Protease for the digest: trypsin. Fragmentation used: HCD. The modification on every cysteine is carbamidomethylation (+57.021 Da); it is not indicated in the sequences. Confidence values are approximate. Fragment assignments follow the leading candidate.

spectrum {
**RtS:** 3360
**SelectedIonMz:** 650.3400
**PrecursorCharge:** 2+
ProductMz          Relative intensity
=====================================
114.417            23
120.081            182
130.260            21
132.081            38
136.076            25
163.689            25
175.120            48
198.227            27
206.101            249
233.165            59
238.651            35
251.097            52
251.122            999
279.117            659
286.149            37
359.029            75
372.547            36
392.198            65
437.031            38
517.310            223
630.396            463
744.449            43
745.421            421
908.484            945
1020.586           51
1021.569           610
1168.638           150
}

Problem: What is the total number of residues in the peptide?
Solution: 10 amino acid residues.

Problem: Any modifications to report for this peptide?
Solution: Yes. Present: deamidation on N5.

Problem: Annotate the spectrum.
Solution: {"175.120": "y1", "517.310": "y4", "630.396": "y5", "745.421": "y6", "908.484": "y7", "1021.569": "y8", "1168.638": "y9", "279.117": "b2", "392.198": "b3", "286.149": "y2-NH3", "251.122": "a2", "120.081": "immonium F", "136.076": "immonium Y"}

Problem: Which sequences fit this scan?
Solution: MFLYN[+0.9840]LTLQR (almost certain)

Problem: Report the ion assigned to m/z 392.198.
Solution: At m/z 392.198 the ion is b3, which denotes the first 3 residues (MFL), charge 1+.